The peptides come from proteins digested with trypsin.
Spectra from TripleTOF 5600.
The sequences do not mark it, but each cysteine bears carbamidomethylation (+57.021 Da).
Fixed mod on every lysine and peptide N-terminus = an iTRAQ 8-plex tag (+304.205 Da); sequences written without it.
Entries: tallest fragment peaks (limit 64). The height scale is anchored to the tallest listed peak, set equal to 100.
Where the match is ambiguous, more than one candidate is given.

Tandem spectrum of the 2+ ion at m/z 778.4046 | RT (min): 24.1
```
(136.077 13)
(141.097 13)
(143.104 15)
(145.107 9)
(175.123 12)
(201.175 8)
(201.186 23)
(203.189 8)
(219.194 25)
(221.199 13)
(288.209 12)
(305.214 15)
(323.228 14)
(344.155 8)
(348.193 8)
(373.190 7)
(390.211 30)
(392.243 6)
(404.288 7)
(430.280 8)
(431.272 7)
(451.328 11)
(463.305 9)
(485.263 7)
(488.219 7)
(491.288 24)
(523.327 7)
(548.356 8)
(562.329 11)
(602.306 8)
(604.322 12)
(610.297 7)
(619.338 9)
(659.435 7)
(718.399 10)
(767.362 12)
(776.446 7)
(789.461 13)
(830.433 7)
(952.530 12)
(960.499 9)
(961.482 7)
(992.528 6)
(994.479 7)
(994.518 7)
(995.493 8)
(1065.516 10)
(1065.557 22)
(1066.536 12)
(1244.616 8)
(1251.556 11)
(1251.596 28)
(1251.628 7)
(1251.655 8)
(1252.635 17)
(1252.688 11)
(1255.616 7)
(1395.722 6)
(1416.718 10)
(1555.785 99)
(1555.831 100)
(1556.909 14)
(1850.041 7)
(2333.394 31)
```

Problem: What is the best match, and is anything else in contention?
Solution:
1. WAGGLYVDQSR | 0.99

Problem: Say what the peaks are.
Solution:
imm. Y 136.077
intact tag 305.214
y3-NH3 373.190
y3 390.211
a1 463.305
y4-NH3 488.219
b1 491.288
b2 562.329
y6 767.362
b5 789.461
b6 952.530
y9 994.479
y10 1065.516

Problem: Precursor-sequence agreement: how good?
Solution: Using the theoretical m/z of 778.4121, one obtains an error of -9.7 ppm.

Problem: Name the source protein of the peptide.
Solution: Amine oxidase (Ahy_A01g000871, A0A445ELD2), residues 589 to 599; number of other genes with the same peptide: 1.

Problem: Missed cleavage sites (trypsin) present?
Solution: It has none.

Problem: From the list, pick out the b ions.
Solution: b1, b2, b5 and b6.